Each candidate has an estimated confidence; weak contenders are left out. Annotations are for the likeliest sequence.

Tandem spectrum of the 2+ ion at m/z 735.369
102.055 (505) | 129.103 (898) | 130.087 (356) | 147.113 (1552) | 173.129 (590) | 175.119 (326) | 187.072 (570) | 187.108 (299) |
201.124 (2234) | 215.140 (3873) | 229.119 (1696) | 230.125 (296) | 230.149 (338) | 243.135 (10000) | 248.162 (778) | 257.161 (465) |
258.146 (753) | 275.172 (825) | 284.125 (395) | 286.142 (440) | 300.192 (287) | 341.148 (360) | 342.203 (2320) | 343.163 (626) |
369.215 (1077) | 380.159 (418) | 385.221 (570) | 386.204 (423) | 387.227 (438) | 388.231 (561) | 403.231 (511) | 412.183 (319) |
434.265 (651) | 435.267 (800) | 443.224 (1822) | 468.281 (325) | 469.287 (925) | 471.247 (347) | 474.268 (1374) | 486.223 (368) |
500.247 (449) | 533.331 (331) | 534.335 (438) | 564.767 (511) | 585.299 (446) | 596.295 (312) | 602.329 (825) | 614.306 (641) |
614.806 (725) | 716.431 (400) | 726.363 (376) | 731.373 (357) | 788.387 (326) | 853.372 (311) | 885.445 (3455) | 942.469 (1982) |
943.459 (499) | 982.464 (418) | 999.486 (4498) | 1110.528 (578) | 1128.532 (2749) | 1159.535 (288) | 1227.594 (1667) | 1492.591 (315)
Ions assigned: imm. E at 102.055 | y1-18 at 129.103 | y1-17 at 130.087 | y1 at 147.113 | int EG at 187.072 | int EV-28 at 201.124 | a2 at 215.140 | int EV at 229.119 | int EV M+1 at 230.125 | b2 at 243.135 | y2-18 at 257.161 | y2-17 at 258.146 | y2 at 275.172 | int PGE at 284.125 | int VEG at 286.142 | int EGGP at 341.148 | b3 at 342.203 | int VEGG at 343.163 | y3-18 at 385.221 | y3-17 at 386.204 | y3 at 403.231 | int PGEQ at 412.183 | y8^2 at 443.224 | b4 at 471.247 | y4 at 474.268 | y10^2 at 500.247 | y11^2 at 564.767 | y5 at 602.329 | y12^2 at 614.306 | y12^2 M+1 at 614.806 | p-18^2 at 726.363 | y6 at 731.373 | y7 at 788.387 | y8 at 885.445 | y9 at 942.469 | y10-17 at 982.464 | y10 at 999.486 | y11-18 at 1110.528 | y11 at 1128.532 | y12 at 1227.594
Assignment: LEVEGGPGEQAQQK (99%)
Chemical formula: C61H100N18O24; Share of listed intensity explained: 82%; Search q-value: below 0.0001; Neutral mass: 1468.723 Da

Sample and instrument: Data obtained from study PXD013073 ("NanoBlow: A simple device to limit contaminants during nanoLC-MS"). The sample was obtained from Mus musculus. Experimental condition: material: brain tryptic digest; dose: 100 ng peptide injected. Digestion was done with trypsin. Setup: Q Exactive, HCD.